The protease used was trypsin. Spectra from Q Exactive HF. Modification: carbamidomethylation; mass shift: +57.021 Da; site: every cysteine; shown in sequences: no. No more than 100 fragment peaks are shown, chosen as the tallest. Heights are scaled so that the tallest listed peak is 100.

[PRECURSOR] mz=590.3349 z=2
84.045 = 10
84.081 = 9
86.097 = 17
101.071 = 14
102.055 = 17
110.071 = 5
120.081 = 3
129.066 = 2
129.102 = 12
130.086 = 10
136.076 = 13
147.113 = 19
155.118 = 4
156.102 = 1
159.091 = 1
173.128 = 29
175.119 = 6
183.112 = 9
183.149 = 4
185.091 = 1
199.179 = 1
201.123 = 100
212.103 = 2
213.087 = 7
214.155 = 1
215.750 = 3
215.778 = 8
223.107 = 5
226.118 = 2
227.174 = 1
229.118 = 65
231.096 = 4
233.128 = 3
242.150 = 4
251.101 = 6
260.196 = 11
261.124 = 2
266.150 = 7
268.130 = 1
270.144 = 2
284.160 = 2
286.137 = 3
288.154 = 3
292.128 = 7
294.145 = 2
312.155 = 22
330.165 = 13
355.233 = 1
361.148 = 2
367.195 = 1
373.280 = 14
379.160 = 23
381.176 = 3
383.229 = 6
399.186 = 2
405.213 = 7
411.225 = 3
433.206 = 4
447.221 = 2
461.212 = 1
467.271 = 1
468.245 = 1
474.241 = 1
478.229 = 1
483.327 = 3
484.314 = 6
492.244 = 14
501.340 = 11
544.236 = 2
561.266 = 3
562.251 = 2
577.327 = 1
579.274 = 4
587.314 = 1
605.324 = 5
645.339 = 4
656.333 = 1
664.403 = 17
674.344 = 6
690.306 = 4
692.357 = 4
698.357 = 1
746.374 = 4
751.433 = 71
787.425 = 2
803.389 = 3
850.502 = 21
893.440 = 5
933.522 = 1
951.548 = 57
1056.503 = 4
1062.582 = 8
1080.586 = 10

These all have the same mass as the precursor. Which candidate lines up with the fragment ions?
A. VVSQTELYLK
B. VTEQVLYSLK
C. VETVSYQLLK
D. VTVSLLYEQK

It's C: VETVSYQLLK. Tally of matched b and y ions: 3 for A, 6 for B, 11 for C and 3 for D.

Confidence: firm
Fragment matches: 84.05 [imm E-H2O], 84.08 [imm K-NH3], 86.10 [imm L/I], 101.07 [imm Q], 102.06 [imm E], 129.10 [y1-H2O], 130.09 [y1-NH3], 136.08 [imm Y], 147.11 [y1], 199.18 [internal LL-CO], 201.12 [a2], 213.09 [internal ET-H2O], 214.16 [internal QL-CO], 223.11 [internal SY-CO], 227.17 [internal LL], 229.12 [b2], 231.10 [internal ET], 242.15 [internal QL], 251.10 [internal SY], 260.20 [y2], 270.14 [internal TVS-H2O], 288.15 [internal TVS], 292.13 [internal YQ], 312.16 [b3-H2O], 330.17 [b3], 355.23 [internal QLL], 361.15 [internal SYQ-H2O], 373.28 [y3], 379.16 [internal SYQ], 405.21 [internal YQL], 411.23 [b4-H2O], 467.27 [y8-H2O^2+], 478.23 [internal VSYQ], 483.33 [y4-H2O], 484.31 [y4-NH3], 492.24 [internal SYQL], 501.34 [y4], 664.40 [y5], 751.43 [y6], 850.50 [y7], 951.55 [y8], 1062.58 [y9-H2O], 1080.59 [y9]